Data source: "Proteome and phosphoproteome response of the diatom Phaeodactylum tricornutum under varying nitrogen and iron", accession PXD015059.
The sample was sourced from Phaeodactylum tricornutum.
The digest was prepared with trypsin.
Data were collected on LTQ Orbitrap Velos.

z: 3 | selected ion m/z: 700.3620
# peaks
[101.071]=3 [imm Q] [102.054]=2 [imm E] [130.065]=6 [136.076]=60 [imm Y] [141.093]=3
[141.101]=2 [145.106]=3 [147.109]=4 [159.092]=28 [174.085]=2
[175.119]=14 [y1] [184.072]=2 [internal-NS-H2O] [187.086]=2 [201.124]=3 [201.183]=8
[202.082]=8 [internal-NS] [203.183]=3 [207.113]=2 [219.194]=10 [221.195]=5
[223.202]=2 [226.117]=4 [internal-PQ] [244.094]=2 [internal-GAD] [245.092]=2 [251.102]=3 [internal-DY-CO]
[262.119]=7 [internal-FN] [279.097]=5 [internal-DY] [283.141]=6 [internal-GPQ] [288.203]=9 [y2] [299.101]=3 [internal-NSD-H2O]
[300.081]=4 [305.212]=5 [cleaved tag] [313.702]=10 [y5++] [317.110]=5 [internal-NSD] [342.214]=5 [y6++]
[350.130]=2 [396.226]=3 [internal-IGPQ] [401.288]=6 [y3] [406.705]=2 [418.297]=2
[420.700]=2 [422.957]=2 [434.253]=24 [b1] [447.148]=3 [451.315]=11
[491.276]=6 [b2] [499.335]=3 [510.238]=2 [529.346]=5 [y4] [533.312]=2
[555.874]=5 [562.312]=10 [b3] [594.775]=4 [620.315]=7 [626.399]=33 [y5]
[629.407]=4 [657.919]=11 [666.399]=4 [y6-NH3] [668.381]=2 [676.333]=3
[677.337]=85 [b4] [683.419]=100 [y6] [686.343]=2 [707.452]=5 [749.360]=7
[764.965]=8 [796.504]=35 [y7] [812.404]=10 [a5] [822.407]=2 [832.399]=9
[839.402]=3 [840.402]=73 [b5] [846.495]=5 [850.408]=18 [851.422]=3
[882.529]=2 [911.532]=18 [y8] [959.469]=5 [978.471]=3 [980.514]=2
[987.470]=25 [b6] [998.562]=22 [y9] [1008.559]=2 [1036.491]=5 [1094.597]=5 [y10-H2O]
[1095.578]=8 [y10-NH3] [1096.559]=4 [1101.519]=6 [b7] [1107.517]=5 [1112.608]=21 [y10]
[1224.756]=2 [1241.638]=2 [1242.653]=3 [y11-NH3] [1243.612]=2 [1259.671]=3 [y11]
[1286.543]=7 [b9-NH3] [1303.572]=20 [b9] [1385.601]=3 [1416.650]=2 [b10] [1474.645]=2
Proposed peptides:
#1 [iTRAQ8plex]-EGADYFNSDIGPQILR (very strong, 99%)
Molecular formula: C86[13C]7H143N24[15N]O30
Precursor mass error: +0.2 ppm
Intensity explained: 73%
Backbone bonds with an ion: 15 of 15
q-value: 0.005
Organism: Phaeodactylum tricornutum
Measured neutral mass: 2098.064 Da